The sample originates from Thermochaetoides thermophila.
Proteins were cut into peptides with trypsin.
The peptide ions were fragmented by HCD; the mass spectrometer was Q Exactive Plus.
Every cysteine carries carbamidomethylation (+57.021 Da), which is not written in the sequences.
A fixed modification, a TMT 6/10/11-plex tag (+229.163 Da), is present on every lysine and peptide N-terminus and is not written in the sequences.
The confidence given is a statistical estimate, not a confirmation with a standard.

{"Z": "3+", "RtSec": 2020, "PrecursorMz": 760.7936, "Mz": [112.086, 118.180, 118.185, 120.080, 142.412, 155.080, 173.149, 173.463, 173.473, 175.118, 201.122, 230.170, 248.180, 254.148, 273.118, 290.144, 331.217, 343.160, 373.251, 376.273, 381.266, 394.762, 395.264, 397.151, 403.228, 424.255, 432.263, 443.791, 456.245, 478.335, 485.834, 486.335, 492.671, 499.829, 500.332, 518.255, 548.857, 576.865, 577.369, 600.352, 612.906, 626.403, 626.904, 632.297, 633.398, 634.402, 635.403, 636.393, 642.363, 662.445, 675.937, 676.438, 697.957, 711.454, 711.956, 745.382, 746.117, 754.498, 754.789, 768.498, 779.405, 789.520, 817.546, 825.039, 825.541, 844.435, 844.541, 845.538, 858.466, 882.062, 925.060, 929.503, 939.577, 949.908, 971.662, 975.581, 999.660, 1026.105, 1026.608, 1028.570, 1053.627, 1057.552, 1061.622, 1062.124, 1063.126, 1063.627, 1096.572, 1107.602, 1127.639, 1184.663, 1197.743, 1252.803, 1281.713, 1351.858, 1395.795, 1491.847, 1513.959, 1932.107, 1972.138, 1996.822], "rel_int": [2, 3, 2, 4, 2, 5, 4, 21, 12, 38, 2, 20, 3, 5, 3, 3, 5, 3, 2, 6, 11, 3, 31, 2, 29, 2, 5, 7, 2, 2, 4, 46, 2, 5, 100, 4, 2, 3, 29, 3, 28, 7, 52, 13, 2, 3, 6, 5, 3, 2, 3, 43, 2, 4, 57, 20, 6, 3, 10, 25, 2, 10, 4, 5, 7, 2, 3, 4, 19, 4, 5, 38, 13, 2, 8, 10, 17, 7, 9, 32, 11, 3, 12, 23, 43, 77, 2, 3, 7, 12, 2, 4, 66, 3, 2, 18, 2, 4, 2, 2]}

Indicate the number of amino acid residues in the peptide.
Peptide length = 17 residues.

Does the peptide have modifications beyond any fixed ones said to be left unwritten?
No reportable modification.

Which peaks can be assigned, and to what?
175.118 y1 +R, 290.144 y2 +D, 403.228 y3 +L, 518.255 y4 +D, 632.297 y5 +N, 745.382 y6 +L, 858.466 y7 +L, 929.503 y8 +A, 1028.570 y9 +V, 1127.639 y10 +V, 1184.663 y11 +G, 1281.713 y12 +P, 1491.847 y14 +PL, 925.060 y15²⁺ +K, 975.581 y16²⁺ +T, 331.217 b1 +T, 432.263 b2 +T, 789.520 b3 +K, 395.264 b3²⁺, 443.791 b4²⁺ +P, 999.660 b5 +L, 500.332 b5²⁺, 548.857 b6²⁺ +P, 577.369 b7²⁺ +G, 1252.803 b8 +V, 626.904 b8²⁺, 1351.858 b9 +V, 676.438 b9²⁺, 711.956 b10²⁺ +A, 768.498 b11²⁺ +L, 825.039 b12²⁺ +L, 882.062 b13²⁺ +N, 939.577 b14²⁺ +D, 1053.627 b16²⁺ +LD, 273.118 y2-NH3, 456.245 y8-H2O²⁺, 971.662 a5, 754.789 prec-H2O³⁺, 155.080 PG internal, 254.148 PGV internal, 343.160 LND internal, 424.255 PGVVA internal, 112.086 R-NH3 immonium, 230.170 intact tag, 825.541 b12²⁺ 13C

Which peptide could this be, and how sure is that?
TTKPLPGVVALLNDLDR
Probability: 99%
Other candidates: none

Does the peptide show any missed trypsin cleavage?
No missed sites.

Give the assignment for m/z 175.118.
m/z 175.118 is y1: the last residue (R), charge 1+.